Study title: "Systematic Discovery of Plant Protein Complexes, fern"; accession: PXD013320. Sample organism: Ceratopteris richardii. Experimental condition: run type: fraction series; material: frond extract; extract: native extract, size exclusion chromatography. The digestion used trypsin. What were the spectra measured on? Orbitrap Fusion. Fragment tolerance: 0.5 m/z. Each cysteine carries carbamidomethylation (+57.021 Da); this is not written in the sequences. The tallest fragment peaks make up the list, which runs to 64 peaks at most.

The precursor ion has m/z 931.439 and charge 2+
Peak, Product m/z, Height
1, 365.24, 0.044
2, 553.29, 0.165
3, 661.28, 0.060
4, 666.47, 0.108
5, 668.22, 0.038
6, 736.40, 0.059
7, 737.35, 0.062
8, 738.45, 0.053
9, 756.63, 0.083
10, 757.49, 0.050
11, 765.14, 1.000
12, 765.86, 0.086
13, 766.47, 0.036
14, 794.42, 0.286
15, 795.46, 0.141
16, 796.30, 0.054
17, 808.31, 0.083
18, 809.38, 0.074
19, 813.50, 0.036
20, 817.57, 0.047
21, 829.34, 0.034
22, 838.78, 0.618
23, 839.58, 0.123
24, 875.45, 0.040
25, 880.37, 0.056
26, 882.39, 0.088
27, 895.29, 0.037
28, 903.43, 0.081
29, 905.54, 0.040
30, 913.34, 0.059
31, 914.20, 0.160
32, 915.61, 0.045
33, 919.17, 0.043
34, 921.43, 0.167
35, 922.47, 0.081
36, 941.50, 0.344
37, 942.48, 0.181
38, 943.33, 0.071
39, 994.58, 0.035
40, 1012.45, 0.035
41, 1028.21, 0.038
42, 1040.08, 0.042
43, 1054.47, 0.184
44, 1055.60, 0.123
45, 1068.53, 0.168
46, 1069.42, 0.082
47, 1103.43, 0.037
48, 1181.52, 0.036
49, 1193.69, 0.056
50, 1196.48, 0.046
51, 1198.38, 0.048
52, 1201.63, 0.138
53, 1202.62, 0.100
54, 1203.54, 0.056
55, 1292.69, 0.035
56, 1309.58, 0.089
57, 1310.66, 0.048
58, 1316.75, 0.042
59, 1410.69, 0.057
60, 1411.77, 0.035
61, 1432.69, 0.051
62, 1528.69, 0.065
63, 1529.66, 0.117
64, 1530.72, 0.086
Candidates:
* ADFPDDFLFGAITSSMK | 0.99
Chemical formula: C85H124N18O27S
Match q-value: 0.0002
Source protein: Beta-glucosidase (KP509_04G111300, A0A8T2V0L3)
Protein positions: 64-80
Observed mass: 1860.863 Da
Matched peaks:
y3+: 365.24
y5+: 553.29
b6+: 661.28
y6+: 666.47
y7+: 737.35
y14++: 765.14
y8+: 794.42
y8+ iso1: 795.46
b7+: 808.31
y15++: 838.78
b8-H2O+: 903.43
b8+: 921.43
y9+: 941.50
y9+ iso1: 942.48
y10+: 1054.47
y10+ iso1: 1055.60
b9+: 1068.53
b9+ iso1: 1069.42
b11+: 1196.48
y11+: 1201.63
y11+ iso1: 1202.62
b12+: 1309.58
b12+ iso1: 1310.66
y12+: 1316.75
b13+: 1410.69
b13+ iso1: 1411.77
y14+: 1528.69